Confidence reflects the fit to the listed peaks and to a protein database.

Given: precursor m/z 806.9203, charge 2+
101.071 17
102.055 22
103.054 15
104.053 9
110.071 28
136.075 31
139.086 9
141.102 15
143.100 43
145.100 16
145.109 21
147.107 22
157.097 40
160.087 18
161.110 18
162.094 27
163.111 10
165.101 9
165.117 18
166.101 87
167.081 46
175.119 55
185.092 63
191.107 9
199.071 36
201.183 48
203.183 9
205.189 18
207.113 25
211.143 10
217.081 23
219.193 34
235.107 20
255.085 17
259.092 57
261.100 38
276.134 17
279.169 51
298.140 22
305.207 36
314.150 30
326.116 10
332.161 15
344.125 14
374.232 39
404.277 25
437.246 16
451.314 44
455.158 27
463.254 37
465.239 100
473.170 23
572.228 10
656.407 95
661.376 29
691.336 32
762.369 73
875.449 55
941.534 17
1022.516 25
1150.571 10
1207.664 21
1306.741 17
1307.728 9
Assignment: (+304.21)-C(+57.02)PEALFQPSFL - 50%; or (+304.21)-C(+57.02)PEAIFQPSFL - 50%
I/L variants: identical fragment masses.
Neutral mass: 1611.826 Da
Labelled peaks (first sequence):
101.07 Q immonium
102.06 E immonium
279.17 y2+
298.14 internal PEA
305.21 intact tag
437.25 a1+
463.25 y4+
465.24 b1+
691.34 b3+
762.37 b4+
875.45 b5+
1022.52 b6+
1150.57 b7+

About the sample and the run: Sampled organism(s): Ctenopharyngodon idella. Cleavage enzyme: trypsin. The measurements were made on Q Exactive.